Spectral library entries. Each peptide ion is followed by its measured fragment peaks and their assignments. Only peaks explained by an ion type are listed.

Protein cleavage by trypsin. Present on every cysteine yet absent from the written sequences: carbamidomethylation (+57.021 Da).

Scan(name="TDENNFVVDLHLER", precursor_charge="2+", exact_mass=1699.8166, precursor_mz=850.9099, MZ=[443.146, 460.166, 537.288, 546.214, 554.298, 556.191, 574.204, 704.245, 721.271, 734.349, 782.416, 820.344, 881.484, 980.547, 1484.720], RelativeIntensity=[23.3, 22.4, 16.6, 19.0, 100.0, 23.3, 24.2, 45.3, 57.1, 27.5, 81.6, 21.2, 27.8, 49.0, 59.8], ann=["b(4)-NH3", "b(4)", "y(4)-NH3", "a(5)", "y(4)", "b(5)-H2O", "b(5)", "b(6)-NH3", "b(6)", "y(12)-NH3^2", "y(6)", "b(7)", "y(7)", "y(8)", "y(12)"])
Confidence: 99%

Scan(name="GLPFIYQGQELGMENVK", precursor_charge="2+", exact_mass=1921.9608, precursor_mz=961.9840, MZ=[358.208, 415.230, 489.258, 528.316, 620.293, 677.318, 691.377, 790.408, 819.430, 868.419, 876.932, 1047.503, 1104.527, 1232.599, 1922.953], RelativeIntensity=[6.2, 4.8, 3.6, 16.9, 1.9, 9.7, 10.1, 4.3, 7.1, 4.2, 29.9, 3.8, 4.3, 2.6, 100.0], ann=["internal LPF", "b(4)", "y(4)", "b(5)", "y(5)", "y(6)", "b(6)", "y(7)", "b(7)", "y(15)-NH3^2", "y(15)^2", "y(9)", "y(10)", "y(11)", "parent"])
Confidence: 99%

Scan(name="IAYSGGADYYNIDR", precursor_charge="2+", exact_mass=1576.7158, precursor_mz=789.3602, MZ=[348.186, 403.222, 417.203, 435.219, 517.266, 615.773, 663.296, 680.331, 688.299, 688.777, 735.324, 780.361, 780.855, 843.410, 941.402, 958.421, 1143.501, 1144.505, 1230.536, 1393.598, 1464.625, 1577.711], RelativeIntensity=[19.1, 4.9, 10.9, 14.6, 14.0, 3.3, 2.8, 21.8, 3.4, 4.0, 8.0, 3.4, 7.4, 10.1, 2.8, 9.7, 26.3, 28.6, 10.7, 64.7, 17.2, 100.0], ann=["b(3)", "y(3)", "b(4)-H2O", "b(4)", "y(4)", "y(11)^2", "y(5)-NH3", "y(5)", "y(12)-H2O^2", "y(12)-NH3^2", "b(8)", "parent-H2O^2", "parent-NH3^2", "y(6)", "y(7)-NH3", "y(7)", "y(10)", "y(10) 13C", "y(11)", "y(12)", "y(13)", "parent"])
Confidence: 99%